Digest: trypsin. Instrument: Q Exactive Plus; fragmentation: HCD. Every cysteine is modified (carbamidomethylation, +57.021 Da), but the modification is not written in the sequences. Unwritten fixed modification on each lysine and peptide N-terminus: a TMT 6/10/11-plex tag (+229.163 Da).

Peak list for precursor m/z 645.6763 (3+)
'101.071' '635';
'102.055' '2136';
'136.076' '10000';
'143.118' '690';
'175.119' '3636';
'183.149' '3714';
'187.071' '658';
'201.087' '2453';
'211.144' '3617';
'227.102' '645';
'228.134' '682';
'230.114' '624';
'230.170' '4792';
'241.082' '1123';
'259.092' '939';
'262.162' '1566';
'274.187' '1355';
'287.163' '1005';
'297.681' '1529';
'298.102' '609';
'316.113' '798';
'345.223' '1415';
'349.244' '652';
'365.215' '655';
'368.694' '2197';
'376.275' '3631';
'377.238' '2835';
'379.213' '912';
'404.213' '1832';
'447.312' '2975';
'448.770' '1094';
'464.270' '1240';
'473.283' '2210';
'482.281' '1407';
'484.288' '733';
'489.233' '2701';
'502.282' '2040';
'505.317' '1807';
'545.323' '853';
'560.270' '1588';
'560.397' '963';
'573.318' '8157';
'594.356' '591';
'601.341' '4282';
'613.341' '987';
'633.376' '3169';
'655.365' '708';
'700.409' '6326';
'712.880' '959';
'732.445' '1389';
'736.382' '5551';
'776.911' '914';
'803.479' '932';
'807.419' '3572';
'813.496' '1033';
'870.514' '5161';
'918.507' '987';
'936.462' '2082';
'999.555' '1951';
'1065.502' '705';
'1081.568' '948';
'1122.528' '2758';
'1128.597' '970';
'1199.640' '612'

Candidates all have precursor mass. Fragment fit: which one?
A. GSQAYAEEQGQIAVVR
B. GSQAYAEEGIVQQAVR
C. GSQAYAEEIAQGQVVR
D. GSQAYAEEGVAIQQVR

B, GSQAYAEEGIVQQAVR. For the b and y ions, the match counts are 12 for A, 18 for B, 13 for C and 14 for D.

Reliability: high, 99%
Peak assignments: y1 = 175.119; y2 = 274.187; y3 = 345.223; y4 = 473.283; y5 = 601.341; y6 = 700.409; y7 = 813.496; y8 = 870.514; y9 = 999.555; y10 = 1128.597; y11 = 1199.640; b3 = 502.282; b4 = 573.318; b5 = 736.382; b6 = 807.419; b7 = 936.462; b8 = 1065.502; b9 = 1122.528; a4 = 545.323; internal-EG = 187.071; internal-AE = 201.087; internal-VQ = 228.134; internal-EE-H2O = 241.082; internal-EE = 259.092; internal-EEG-H2O = 298.102; internal-EEG = 316.113; Imm-Q = 101.071; Imm-E = 102.055; Imm-Y = 136.076; tag ion = 230.170